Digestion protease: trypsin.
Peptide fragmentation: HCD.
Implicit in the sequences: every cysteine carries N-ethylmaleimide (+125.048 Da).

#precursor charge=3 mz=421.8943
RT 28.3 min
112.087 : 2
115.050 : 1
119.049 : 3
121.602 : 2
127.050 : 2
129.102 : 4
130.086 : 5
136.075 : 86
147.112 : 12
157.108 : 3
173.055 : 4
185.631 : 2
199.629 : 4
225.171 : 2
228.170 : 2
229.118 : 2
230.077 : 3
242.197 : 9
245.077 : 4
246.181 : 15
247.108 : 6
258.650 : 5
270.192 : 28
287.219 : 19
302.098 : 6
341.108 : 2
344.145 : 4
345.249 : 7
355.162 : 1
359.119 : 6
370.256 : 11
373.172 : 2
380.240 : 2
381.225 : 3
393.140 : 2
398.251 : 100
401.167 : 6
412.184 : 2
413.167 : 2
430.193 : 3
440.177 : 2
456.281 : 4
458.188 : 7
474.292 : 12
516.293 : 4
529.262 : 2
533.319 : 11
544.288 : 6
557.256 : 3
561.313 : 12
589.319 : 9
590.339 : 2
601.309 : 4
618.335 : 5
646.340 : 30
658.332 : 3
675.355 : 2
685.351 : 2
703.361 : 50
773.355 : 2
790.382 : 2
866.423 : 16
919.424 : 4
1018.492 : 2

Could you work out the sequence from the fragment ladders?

Neutral mass 1262.661 Da (precursor m/z 421.8943, 3+).

The y series goes from the C-terminus, and its starting value is water plus a proton (19.018):
y1 147.112: +128.094 = K
y2 246.181: +99.069 = V
y3 345.249: +99.068 = V
y4 474.292: +129.043 = E
y5 589.319: +115.027 = D
y6 646.340: +57.021 = G
y7 703.361: +57.021 = G
y8 866.423: +163.062 = Y
From the last y ion to the whole peptide (MH+): 397.25 = a gap of unknown composition

b ions, from the N-terminus, starting at a proton (1.007):
b2 270.192: +269.185 = a gap that could be L/I + R
b3 398.251: +128.059 = Q
b4 561.313: +163.062 = Y
b5 618.335: +57.022 = G
b6 675.355: +57.020 = G
b7 790.382: +115.027 = D
b8 919.424: +129.042 = E
b9 1018.492: +99.068 = V
Gap between the last b ion and the whole peptide (MH+, less water): 227.17 = a gap that could be K + V

Putting the steps together: [269.185 Da]QYGGDEVVK. This is not a full sequence.

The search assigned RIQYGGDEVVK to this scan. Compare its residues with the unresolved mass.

269.185: RI, 269.185 by calculation
The whole peptide comes to 1262.662 Da, against 1262.661 measured.

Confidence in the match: 0.99
Fragment ions: immonium R-NH3 at 112.087, int(GG) at 115.050, y1-H2O at 129.102, y1-NH3 at 130.086, immonium Y at 136.075, y1 at 147.112, int(GD) at 173.055, b3 2+ at 199.629, y2-H2O at 228.170, int(EV) at 229.118, int(GGD) at 230.077, a2 at 242.197, int(DE) at 245.077, y2 at 246.181, b2 at 270.192, int(GDE) at 302.098, int(DEV) at 344.145, y3 at 345.249, int(GGDE) at 359.119, a3 at 370.256, b3-H2O at 380.240, b3-NH3 at 381.225, int(YGGD) at 393.140, b3 at 398.251, int(GDEV) at 401.167, y4-H2O at 456.281, y4 at 474.292, a4 at 533.319, b4-NH3 at 544.288, b4 at 561.313, y5 at 589.319, a5 at 590.339, b5-NH3 at 601.309, b5 at 618.335, y6 at 646.340, b6-NH3 at 658.332, b6 at 675.355, y7-H2O at 685.351, y7 at 703.361, b7-NH3 at 773.355, b7 at 790.382, y8 at 866.423, b8 at 919.424, b9 at 1018.492